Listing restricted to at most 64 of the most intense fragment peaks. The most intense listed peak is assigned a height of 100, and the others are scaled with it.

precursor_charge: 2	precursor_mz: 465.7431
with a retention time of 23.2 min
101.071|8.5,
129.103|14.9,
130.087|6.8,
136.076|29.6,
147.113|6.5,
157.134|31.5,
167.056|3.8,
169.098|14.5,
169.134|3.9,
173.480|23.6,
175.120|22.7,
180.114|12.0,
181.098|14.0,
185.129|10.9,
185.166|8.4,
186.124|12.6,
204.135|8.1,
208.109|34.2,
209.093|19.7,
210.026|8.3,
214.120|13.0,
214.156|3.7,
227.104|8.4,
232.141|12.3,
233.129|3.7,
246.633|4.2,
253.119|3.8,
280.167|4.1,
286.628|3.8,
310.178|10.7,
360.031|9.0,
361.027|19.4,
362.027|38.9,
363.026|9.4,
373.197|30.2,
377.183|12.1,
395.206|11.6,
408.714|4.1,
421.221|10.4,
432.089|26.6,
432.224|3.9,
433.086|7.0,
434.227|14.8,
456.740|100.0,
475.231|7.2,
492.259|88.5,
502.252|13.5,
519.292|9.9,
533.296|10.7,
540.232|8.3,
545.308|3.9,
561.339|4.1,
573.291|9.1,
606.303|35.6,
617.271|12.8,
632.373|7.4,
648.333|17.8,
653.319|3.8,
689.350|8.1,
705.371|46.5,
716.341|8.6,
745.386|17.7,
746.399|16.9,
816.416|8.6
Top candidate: QPVNPYGR
Match probability: 99%
Modifications: none; Chemical formula: C41H63N13O12; Calculated mass: 929.4719 Da; Intensity explained: 46%; Backbone bonds with an ion: 6 of 7; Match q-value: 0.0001; Protein's organism: Nitratidesulfovibrio vulgaris; Neutral mass: 929.472 Da; Residues the ladder does not order: Q1-P2
Peak labels: a(1) = 101.071, imm Y = 136.076, y(1) = 175.120, internal-VN-CO = 186.124, b(2)-H2O = 208.109, b(2)-NH3 = 209.093, internal-VN = 214.120, y(2) = 232.141, y(4)^2 = 246.633, y(3) = 395.206, b(4)-H2O = 421.221, p-H2O^2 = 456.740, y(4)-NH3 = 475.231, y(4) = 492.259, y(5) = 606.303, y(6) = 705.371

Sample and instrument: The sample derives from Nitratidesulfovibrio vulgaris str. Hildenborough. Sample conditions: strain: Hildenborough DSM 644; material: whole cell pellet; treatment: no sulfamethoxazole; dose: 0 µM; medium: hydrogen, acetate, sulfate; time: day 31, late stationary phase; extract: tryptic digest of crude extract. The digestion used trypsin. Acquisition: HCD on Orbitrap Fusion.